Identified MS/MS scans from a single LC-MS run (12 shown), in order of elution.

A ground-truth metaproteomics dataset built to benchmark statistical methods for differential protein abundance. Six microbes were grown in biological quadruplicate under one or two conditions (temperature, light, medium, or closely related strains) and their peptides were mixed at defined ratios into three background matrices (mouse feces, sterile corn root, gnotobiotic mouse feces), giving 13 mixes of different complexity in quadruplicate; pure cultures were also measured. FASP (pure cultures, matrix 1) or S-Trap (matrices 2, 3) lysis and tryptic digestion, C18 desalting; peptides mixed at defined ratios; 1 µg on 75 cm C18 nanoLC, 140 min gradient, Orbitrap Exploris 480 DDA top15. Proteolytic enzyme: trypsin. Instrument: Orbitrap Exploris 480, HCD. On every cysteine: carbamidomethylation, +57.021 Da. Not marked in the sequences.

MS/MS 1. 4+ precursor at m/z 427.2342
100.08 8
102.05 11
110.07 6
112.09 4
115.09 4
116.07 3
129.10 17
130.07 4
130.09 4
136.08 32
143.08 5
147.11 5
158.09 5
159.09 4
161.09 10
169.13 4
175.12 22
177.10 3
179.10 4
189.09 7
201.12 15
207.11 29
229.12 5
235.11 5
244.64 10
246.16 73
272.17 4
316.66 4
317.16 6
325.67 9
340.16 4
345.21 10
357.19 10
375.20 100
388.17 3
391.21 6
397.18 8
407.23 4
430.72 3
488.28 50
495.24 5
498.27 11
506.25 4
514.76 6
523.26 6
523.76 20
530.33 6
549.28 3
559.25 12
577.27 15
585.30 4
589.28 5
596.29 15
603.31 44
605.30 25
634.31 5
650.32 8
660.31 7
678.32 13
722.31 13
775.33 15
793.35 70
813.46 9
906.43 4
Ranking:
* TSGGRHPVTPWGKPTK	high, 90%
Marked peaks: 110.07 is imm H, 112.09 is imm R-NH3, 116.07 is y2-NH3^2+, 129.10 is y1-H2O, 130.09 is y1-NH3, 147.11 is y1, 159.09 is imm W, 161.09 is a2, 189.09 is b2, 345.21 is y3, 407.23 is y7^2+, 530.33 is y5, 596.29 is b6, 813.46 is y7
Further peaks fit a co-eluting peptide: AYREGTDLEAR/3 at m/z 427.54, with 175.12 is y1, 235.11 is b2, 246.16 is y2, 375.20 is y3, 391.21 is b3, 488.28 is y4, 577.27 is b5, 603.31 is y5, 678.32 is b6, 793.35 is b7, 906.43 is b8

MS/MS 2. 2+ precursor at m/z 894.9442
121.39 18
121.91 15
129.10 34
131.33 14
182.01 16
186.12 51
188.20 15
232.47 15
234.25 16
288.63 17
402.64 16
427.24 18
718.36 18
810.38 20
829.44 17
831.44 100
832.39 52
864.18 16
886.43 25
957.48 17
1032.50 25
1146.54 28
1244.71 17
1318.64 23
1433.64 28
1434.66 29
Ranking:
* GIGKDTANTVNATQDAGR	high, 90%
Marked peaks: 718.36 is y7, 832.39 is y8, 886.43 is p-NH3^2+, 957.48 is b10, 1032.50 is y10, 1146.54 is y11, 1318.64 is y13, 1433.64 is y14

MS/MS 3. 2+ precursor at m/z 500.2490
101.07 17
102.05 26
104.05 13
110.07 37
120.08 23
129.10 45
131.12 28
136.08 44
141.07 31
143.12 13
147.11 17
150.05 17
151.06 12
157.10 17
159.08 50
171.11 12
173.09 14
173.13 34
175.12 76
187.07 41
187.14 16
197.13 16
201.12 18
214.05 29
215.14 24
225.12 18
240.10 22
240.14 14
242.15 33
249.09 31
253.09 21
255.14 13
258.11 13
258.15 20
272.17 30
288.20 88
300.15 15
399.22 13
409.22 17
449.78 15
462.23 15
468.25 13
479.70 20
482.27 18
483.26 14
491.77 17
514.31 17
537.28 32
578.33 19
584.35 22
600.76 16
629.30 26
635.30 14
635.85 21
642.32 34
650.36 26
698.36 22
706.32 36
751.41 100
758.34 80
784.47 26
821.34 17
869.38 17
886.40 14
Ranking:
* TM[Oxidation]TLQSFR	very high, 99%
Marked peaks: 101.07 is imm Q, 104.05 is imm M, 120.08 is imm F, 175.12 is y1, 249.09 is b2, 399.22 is b4-CH4SO, 409.22 is y3, 537.28 is y4, 650.36 is y5, 751.41 is y6
Further peaks fit a co-eluting peptide: GEILEHDPM[Oxidation]ASER/3 at m/z 500.56, with 187.07 is b2, 300.15 is b3, 462.23 is y4, 706.32 is y6, 821.34 is y7

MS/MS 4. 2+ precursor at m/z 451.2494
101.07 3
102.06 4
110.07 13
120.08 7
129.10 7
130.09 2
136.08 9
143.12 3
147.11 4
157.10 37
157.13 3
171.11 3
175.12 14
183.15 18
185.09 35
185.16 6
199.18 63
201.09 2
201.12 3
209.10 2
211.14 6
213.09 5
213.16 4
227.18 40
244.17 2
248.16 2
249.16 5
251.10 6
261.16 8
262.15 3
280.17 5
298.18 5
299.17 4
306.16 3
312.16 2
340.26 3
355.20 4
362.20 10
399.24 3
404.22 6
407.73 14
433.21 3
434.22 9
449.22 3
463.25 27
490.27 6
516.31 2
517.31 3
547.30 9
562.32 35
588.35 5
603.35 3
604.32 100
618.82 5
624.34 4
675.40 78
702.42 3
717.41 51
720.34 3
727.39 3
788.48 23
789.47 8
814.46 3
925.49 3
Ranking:
* SPIGLQMR	very high, 99%
Marked peaks: 101.07 is imm Q, 157.10 is a2, 175.12 is y1, 185.09 is b2, 280.17 is b3-H2O, 298.18 is b3, 299.17 is GLQ internal, 306.16 is y2, 355.20 is b4, 407.73 is y7^2+, 434.22 is y3, 547.30 is y4, 604.32 is y5, 717.41 is y6, 814.46 is y7
Further peaks fit a co-eluting peptide: ILIVTTGGK/2 at m/z 451.29, with 147.11 is y1, 227.18 is b2, 261.16 is y3, 340.26 is b3, 362.20 is y4, 463.25 is y5, 562.32 is y6, 675.40 is y7

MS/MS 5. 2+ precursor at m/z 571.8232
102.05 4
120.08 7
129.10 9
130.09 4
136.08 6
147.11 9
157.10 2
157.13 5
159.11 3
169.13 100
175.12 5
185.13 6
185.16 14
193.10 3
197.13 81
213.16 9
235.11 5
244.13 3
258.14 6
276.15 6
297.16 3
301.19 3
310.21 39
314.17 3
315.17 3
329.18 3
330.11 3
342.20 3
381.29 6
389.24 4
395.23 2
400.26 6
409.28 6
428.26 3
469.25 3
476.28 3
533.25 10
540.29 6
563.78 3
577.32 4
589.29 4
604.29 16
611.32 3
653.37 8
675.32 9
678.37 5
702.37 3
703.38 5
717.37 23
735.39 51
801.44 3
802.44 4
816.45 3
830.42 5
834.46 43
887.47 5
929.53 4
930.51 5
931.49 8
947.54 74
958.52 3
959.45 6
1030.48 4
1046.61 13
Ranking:
* LVEVITSPER	high, 90%
Marked peaks: 102.05 is imm E, 175.12 is y1, 185.16 is a2, 213.16 is b2, 342.20 is b3, 589.29 is y5, 702.37 is y6, 801.44 is y7
Further peaks fit a co-eluting peptide: VGTGIIAGGPM[Oxidation]R/2 at m/z 572.81, with 157.10 is b2, 258.14 is b3, 315.17 is b4, 533.25 is y5, 604.29 is y6, 717.37 is y7, 887.47 is y9

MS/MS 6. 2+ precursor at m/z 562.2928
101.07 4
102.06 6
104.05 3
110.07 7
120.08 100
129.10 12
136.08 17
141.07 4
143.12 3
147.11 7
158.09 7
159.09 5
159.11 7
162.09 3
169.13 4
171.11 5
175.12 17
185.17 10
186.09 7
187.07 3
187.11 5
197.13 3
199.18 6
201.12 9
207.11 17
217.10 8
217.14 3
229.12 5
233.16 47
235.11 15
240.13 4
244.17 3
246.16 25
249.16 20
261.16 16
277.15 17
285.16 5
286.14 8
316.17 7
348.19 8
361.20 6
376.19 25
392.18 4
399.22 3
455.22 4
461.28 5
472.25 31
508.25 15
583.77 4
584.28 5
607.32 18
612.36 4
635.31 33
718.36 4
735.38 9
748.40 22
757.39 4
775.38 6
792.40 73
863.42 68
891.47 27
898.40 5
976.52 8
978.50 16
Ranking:
* FLDIYPAER	very high, 99%
Marked peaks: 102.06 is imm E, 120.08 is imm F, 136.08 is imm Y, 158.09 is y1-NH3, 175.12 is y1, 201.12 is LD-CO internal, 229.12 is LD internal, 233.16 is a2, 249.16 is IY-CO internal, 261.16 is b2, 277.15 is IY internal, 348.19 is a3, 376.19 is b3, 392.18 is DIY internal, 455.22 is y4-NH3, 472.25 is y4, 635.31 is y5, 748.40 is y6, 863.42 is y7
Further peaks fit a co-eluting peptide: FSVGQVFDAR/2 at m/z 563.29, with 235.11 is b2, 246.16 is y2, 508.25 is y4, 607.32 is y5, 735.38 is y6, 792.40 is y7, 891.47 is y8, 978.50 is y9

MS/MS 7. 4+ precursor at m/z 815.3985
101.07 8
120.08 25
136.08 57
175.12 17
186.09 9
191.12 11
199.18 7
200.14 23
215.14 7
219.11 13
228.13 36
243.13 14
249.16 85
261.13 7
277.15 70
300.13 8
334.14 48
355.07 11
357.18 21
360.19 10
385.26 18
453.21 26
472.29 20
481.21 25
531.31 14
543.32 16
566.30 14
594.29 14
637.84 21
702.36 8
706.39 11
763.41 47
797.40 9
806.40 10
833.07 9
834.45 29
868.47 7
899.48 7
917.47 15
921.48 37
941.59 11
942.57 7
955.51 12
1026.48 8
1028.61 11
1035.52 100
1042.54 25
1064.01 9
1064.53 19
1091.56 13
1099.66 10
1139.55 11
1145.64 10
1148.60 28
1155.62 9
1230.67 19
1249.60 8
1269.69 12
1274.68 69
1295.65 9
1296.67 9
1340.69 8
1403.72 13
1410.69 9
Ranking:
* YLIEQDPAAMHASDAAAYGQLSSSHLGWIR	high, 90%
Marked peaks: 101.07 is imm Q, 136.08 is imm Y, 175.12 is y1, 249.16 is a2, 277.15 is b2, 531.31 is y4, 833.07 is y24^3+, 868.47 is y7, 955.51 is y8, 1042.54 is y9, 1064.01 is y20^2+, 1155.62 is y10, 1340.69 is y12
Further peaks fit a co-eluting peptide: FADFINSAGYASPIR/2 at m/z 814.90, with 219.11 is b2, 334.14 is b3, 385.26 is y3, 472.29 is y4, 481.21 is b4, 543.32 is y5, 763.41 is y7, 834.45 is y8, 921.48 is y9, 1035.52 is y10, 1148.60 is y11, 1410.69 is y13

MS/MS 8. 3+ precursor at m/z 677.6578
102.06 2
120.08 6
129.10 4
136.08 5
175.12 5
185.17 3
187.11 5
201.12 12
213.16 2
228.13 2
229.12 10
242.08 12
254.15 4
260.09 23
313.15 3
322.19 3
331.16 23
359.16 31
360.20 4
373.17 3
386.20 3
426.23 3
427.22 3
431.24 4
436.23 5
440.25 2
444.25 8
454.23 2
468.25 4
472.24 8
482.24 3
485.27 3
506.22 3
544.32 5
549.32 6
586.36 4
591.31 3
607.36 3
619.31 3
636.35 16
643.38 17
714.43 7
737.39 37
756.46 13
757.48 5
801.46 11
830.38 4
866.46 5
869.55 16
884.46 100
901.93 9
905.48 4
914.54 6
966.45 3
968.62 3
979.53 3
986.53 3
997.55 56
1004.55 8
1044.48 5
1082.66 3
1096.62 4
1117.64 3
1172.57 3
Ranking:
* VESSDDILKDVANYYSGR	high, 90%
Marked peaks: 102.06 is imm E, 136.08 is imm Y, 175.12 is y1, 201.12 is a2, 229.12 is b2, 482.24 is y4, 830.38 is y7, 901.93 is y16^2+, 966.45 is y17^2+, 1044.48 is y9, 1172.57 is y10
Further peaks fit a co-eluting peptide: GSDVIFTSINFR/2 at m/z 678.35, with 260.09 is b3, 322.19 is y2, 359.16 is b4, 436.23 is y3, 472.24 is b5, 549.32 is y4, 619.31 is b6, 636.35 is y5, 737.39 is y6, 884.46 is y7, 997.55 is y8, 1096.62 is y9

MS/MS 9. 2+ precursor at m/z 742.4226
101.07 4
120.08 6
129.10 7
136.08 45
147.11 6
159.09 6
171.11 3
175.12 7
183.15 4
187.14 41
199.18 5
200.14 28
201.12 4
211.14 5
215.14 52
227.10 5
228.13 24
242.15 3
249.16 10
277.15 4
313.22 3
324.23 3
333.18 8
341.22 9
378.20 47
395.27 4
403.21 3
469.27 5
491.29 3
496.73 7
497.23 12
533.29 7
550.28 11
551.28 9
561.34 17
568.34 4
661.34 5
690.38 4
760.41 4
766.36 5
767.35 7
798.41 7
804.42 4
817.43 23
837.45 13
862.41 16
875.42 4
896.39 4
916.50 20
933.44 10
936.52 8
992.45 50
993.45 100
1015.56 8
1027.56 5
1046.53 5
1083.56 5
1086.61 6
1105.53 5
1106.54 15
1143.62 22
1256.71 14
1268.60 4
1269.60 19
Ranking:
* NIIGAVVGVQPFGGR	very high, 99%
Marked peaks: 101.07 is imm Q, 120.08 is imm F, 175.12 is y1, 200.14 is a2, 228.13 is b2, 242.15 is IGA internal, 313.22 is a3, 341.22 is b3, 469.27 is b5, 533.29 is y5, 568.34 is b6, 661.34 is y6, 760.41 is y7, 817.43 is y8, 916.50 is y9, 1015.56 is y10, 1086.61 is y11, 1143.62 is y12, 1256.71 is y13
Further peaks fit a co-eluting peptide: TLYLPETDFPMR/2 at m/z 741.87, with 215.14 is b2, 378.20 is b3, 403.21 is y3, 491.29 is b4, 550.28 is y4, 766.36 is y6, 992.45 is y8, 1105.53 is y9, 1268.60 is y10

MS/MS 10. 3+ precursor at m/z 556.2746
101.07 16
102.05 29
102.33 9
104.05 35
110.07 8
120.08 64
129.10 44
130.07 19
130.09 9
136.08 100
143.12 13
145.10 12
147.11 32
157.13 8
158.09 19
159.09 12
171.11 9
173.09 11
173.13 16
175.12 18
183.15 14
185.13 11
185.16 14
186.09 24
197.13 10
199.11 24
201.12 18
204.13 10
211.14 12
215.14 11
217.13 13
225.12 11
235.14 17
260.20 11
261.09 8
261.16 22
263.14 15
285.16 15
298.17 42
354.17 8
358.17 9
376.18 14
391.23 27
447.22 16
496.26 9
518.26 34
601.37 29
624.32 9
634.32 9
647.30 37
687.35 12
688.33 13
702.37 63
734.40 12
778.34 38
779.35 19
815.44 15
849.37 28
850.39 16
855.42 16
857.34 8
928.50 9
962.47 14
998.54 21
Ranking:
* NAVSVYALAMEAADGGK	very high, 99%
Marked peaks: 102.05 is imm E, 104.05 is imm M, 129.10 is y1-H2O, 130.09 is y1-NH3, 136.08 is imm Y, 147.11 is y1, 158.09 is a2, 186.09 is b2, 204.13 is y2, 261.16 is y3, 285.16 is b3, 354.17 is b4-H2O, 358.17 is y4-H2O, 376.18 is y4, 447.22 is y5, 518.26 is y6, 634.32 is b6, 647.30 is y7, 687.35 is b7-H2O, 688.33 is b7-NH3, 778.34 is y8, 849.37 is y9, 962.47 is y10

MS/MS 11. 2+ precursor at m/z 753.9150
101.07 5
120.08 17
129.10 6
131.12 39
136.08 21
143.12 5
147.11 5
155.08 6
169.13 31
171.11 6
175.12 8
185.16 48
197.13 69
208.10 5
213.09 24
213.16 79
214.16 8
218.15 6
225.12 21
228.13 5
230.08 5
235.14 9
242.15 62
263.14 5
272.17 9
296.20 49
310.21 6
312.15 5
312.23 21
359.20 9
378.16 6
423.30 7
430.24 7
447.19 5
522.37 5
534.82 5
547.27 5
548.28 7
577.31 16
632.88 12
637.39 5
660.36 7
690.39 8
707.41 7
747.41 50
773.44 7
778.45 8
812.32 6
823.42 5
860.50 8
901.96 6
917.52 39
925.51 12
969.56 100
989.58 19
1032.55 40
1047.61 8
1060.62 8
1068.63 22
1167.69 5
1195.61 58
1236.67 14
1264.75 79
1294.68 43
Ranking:
* IVVYDGIGLFASPR	very high, 99%
Marked peaks: 120.08 is imm F, 136.08 is imm Y, 175.12 is y1, 185.16 is a2, 213.16 is b2, 228.13 is GIG internal, 272.17 is y2, 312.23 is b3, 359.20 is y3, 378.16 is VYD internal, 430.24 is y4, 577.31 is y5, 690.39 is y6, 747.41 is y7, 860.50 is y8, 917.52 is y9, 1032.55 is y10, 1195.61 is y11, 1294.68 is y12
Further peaks fit a co-eluting peptide: LQPVVPVLIVDDAK/2 at m/z 753.45, with 147.11 is y1, 218.15 is y2, 242.15 is b2, 547.27 is y5, 660.36 is y6, 773.44 is y7, 969.56 is y9, 1068.63 is y10, 1167.69 is y11, 1264.75 is y12

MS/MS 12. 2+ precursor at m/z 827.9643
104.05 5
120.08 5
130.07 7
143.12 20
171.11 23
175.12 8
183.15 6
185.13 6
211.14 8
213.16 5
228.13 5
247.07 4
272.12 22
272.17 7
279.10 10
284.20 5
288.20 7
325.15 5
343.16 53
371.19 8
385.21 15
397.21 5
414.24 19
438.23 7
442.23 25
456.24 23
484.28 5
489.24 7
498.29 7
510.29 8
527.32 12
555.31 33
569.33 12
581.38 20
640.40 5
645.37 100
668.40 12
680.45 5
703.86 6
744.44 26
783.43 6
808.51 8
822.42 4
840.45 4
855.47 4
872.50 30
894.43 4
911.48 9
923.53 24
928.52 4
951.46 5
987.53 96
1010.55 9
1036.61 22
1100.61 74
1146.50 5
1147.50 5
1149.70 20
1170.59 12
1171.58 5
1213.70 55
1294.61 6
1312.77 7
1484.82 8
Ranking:
* AVGDVLIDQVPLM[Oxidation]LR	very high, 99%
Marked peaks: 104.05 is imm M, 143.12 is a2, 171.11 is b2, 175.12 is y1, 183.15 is PL-CO internal, 211.14 is PL internal, 213.16 is VL internal, 228.13 is b3, 272.12 is VGD internal, 288.20 is y2, 325.15 is b4-H2O, 343.16 is b4, 371.19 is VGDV internal, 385.21 is GDVL internal, 414.24 is a5, 442.23 is b5, 456.24 is IDQV internal, 527.32 is a6, 555.31 is b6, 581.38 is y5-CH4SO, 640.40 is a7, 645.37 is y5, 668.40 is b7, 680.45 is y6-CH4SO, 744.44 is y6, 783.43 is b8, 855.47 is y7-NH3, 872.50 is y7, 911.48 is b9, 923.53 is y8-CH4SO, 987.53 is y8, 1010.55 is b10, 1036.61 is y9-CH4SO, 1100.61 is y9, 1149.70 is y10-CH4SO, 1213.70 is y10, 1312.77 is y11, 1484.82 is y13